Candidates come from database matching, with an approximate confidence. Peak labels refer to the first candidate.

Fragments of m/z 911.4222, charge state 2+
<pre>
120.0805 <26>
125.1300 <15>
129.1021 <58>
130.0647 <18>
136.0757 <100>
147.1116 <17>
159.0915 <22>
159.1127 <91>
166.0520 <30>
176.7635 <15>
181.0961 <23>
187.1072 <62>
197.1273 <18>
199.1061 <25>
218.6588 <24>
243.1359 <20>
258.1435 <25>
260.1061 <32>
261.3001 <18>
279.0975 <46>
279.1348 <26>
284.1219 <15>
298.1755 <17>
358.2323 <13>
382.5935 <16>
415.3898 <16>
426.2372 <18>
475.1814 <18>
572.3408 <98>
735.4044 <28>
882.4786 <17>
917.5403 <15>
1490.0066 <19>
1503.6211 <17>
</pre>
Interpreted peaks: y1 147.1116, y5 572.3408, y6 735.4044, y7 882.4786, b2 187.1072, y1-H2O 129.1021, y2-NH3 258.1435, a2 159.1127, internal PT-H2O 181.0961, internal PT 199.1061, internal MQ 260.1061, internal YD 279.0975, internal PTV 298.1755, internal PTVQ 426.2372, F immonium 120.0805, Y immonium 136.0757
Potential peptides:
* SVYDMQSEFYPTVQK - 90%
Mods: none; Chemical formula: C82H120N18O27S; Mass error: +0.4 ppm; Intensity explained: 67%; Bond coverage: 5 of 14; From protein: Glutaminase GtaA (ALT_2056, A0AAN6BLF8); Location: 592-606; Termini: one end was not made by the enzyme

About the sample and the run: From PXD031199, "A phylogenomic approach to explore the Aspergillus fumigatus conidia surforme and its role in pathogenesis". Sample conditions: material: conidial surface peptides (trypsin shaving); medium: potato dextrose agar. Protease used: trypsin. The instrument used was Q Exactive HF.